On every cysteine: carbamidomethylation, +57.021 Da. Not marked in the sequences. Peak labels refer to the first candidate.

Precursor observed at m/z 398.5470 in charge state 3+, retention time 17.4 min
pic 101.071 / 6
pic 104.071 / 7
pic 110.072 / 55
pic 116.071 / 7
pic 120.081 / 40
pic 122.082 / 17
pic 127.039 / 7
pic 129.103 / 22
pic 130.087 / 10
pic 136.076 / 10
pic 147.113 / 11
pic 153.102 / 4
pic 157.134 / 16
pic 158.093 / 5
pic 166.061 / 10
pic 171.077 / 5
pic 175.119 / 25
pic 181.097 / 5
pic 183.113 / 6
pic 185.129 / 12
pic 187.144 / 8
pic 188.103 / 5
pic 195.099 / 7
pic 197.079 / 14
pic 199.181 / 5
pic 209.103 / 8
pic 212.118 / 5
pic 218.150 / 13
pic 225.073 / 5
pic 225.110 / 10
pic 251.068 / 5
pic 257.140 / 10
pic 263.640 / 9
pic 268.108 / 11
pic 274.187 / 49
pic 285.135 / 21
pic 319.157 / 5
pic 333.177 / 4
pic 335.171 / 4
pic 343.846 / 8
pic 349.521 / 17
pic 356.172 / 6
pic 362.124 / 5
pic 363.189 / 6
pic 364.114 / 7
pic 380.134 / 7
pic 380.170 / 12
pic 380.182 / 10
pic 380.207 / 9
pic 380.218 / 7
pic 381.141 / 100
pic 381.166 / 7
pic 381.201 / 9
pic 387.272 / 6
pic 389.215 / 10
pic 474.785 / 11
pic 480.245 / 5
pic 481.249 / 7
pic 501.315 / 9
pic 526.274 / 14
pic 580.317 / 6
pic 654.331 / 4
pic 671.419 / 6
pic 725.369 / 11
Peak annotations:
y1+ +R: 175.119
y2+ +V: 274.187
y3+ +D: 389.215
y4+ +H: 526.274
y4++: 263.640
y5+ +Q: 654.331
y6+ +A: 725.369
y6++: 363.189
y9+++ +HAL: 349.521
b2+ +FH: 285.135
b3+ +A: 356.172
y1-NH3+: 158.093
y5-NH3++: 319.157
a2+: 257.140
Imm-Q: 101.071
Imm-H: 110.072
Imm-F: 120.081
Sequence: FHALAQHDVR (high, 99%)
Elemental formula: C53H80N18O14
Monoisotopic mass: 1192.6101 Da
Precursor mass error: +7.6 ppm
Explained intensity: 38%
Backbone bonds with an ion: 9 of 9
Measured neutral mass: 1192.619 Da
Peptide ends: one end was not made by the enzyme

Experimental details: The sample: material: painting ground layer (canvas). Digestion protease: trypsin. Spectra were recorded on Q Exactive HF using HCD fragmentation.